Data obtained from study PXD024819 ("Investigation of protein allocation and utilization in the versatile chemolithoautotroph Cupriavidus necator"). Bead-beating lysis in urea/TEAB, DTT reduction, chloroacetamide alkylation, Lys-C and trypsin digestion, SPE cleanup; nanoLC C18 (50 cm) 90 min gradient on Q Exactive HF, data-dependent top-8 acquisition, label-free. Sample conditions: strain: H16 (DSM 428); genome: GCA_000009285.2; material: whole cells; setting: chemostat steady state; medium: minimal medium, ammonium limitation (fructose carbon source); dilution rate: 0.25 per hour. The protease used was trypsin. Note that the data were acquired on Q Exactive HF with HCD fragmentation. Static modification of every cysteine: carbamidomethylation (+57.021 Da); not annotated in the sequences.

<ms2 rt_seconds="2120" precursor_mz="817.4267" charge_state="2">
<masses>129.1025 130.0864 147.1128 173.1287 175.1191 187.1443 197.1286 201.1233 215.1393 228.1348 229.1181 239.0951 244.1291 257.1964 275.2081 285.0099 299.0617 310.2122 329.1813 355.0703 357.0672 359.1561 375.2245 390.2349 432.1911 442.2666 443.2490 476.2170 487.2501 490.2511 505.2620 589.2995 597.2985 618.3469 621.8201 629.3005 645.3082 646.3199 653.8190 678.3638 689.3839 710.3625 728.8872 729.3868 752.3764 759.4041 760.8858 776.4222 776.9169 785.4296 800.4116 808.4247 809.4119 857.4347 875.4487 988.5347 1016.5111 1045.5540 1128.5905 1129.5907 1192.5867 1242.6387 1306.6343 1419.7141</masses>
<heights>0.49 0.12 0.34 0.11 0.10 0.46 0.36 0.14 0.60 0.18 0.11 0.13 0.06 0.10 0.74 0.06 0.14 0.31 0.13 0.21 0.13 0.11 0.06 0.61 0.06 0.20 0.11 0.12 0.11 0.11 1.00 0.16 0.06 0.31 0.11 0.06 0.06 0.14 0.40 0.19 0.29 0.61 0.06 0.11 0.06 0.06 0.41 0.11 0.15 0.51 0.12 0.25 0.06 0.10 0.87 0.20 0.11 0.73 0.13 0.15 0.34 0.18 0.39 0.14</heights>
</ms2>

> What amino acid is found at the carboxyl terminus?
It is lysine (K).

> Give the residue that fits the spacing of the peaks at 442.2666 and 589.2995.
The separation is 147.0329, consistent with methionine (M) with oxidation at residue mass 147.0354.

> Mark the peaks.
y1 147.1128
y2 275.2081
y3 390.2349
y4 505.2620
y5 618.3469
y6 689.3839
y8 875.4487
y9 988.5347
y10 1045.5540
y11 1192.5867
y12 1306.6343
y12^2+ 653.8190
y13 1419.7141
y13^2+ 710.3625
y14^2+ 760.8858
b2 215.1393
b4 442.2666
b5 589.2995
b6 646.3199
b7 759.4041
b10 1016.5111
b11 1129.5907
y1-H2O 129.1025
y1-NH3 130.0864
y2-H2O 257.1964
y4-H2O 487.2501
y7-H2O 800.4116
y8-H2O 857.4347
y11-CH4SO 1128.5905
y12-CH4SO 1242.6387
y12-CH4SO^2+ 621.8201
y12-NH3^2+ 645.3082
y13-CH4SO^2+ 678.3638
y14-CH4SO^2+ 728.8872
y14-NH3^2+ 752.3764
b2-H2O 197.1286
b3-H2O 310.2122
b6-NH3 629.3005
a2 187.1443
precursor-CH4SO^2+ 785.4296
precursor-H2O^2+ 808.4247
internal IN(deam)-CO 201.1233
internal LN 228.1348
internal IN(deam) 229.1181
internal DK 244.1291
internal TLN 329.1813
internal N(deam)DK 359.1561
internal LNM(ox)G 432.1911
internal TLNM(ox) 476.2170

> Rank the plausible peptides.
ITLNM(ox)GLGEAIN(deam)DKK, 0.99

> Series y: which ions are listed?
y1, y2, y3, y4, y5, y6, y8, y9, y10, y11, y12, y13 and y14.

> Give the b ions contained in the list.
b2, b4, b5, b6, b7, b10 and b11.

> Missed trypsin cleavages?
1, namely after K14.